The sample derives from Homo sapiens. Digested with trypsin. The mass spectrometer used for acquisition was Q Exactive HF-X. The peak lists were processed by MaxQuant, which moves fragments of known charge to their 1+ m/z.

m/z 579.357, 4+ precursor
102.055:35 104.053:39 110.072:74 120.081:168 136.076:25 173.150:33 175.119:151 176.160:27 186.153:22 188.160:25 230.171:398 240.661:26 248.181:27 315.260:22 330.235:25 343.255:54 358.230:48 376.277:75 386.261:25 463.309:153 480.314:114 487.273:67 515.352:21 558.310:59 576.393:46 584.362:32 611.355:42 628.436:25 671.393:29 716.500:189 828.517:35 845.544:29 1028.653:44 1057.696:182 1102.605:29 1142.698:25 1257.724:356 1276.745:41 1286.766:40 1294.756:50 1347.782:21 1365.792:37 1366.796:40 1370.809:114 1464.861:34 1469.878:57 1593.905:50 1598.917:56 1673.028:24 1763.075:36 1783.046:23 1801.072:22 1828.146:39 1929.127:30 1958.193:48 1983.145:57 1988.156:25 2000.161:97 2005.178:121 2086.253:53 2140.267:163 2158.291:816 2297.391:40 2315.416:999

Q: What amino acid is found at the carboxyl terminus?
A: It is arginine (R).

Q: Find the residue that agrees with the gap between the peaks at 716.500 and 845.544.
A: Observed difference: 129.044. Matching residue: glutamate (E). Residue mass: 129.043.

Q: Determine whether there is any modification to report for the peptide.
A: Reportable modification: yes; a TMT 6/10/11-plex tag on the N-terminus, a TMT 6/10/11-plex tag on K5 and a TMT 6/10/11-plex tag on K13.

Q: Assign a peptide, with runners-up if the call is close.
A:
  [+229.1629]-QEALK[+229.1629]NDLVEALK[+229.1629]R [0.99]

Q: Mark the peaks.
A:
102.055,imm E
175.119,y1
230.171,cleaved tag
330.235,a1
358.230,b1
487.273,b2
515.352,y2-NH3
558.310,b3
628.436,y3-NH3
671.393,b4
716.500,y4
828.517,y5-NH3
845.544,y5
1028.653,b5
1057.696,y7
1142.698,b6
1257.724,b7
1286.766,y9
1370.809,b8
1469.878,b9
1598.917,b10
1783.046,b12
1828.146,y12

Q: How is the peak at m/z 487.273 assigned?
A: m/z 487.273 is due to b2, that is, the first 2 residues (QE), charge 1+.

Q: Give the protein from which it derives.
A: F-actin-capping protein subunit beta (CAPZB, P47756), residues 255 to 268.

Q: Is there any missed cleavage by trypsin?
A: Number missed: 2, directly after K5 and K13.